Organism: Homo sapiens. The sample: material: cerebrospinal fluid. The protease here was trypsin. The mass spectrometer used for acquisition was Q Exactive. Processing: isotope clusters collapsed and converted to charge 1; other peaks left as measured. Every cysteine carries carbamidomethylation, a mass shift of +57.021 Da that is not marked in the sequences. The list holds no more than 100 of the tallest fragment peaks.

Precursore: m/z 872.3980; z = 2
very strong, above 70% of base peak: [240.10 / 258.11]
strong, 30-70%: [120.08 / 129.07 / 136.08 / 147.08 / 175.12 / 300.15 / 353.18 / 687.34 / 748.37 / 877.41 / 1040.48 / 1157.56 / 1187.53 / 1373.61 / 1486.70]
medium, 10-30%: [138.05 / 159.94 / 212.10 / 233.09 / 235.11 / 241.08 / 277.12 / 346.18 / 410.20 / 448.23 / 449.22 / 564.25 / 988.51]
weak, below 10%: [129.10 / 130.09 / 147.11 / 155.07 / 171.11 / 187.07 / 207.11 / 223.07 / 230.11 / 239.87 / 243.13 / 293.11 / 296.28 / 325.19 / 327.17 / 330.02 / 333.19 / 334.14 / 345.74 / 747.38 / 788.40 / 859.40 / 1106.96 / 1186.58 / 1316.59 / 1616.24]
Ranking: unknown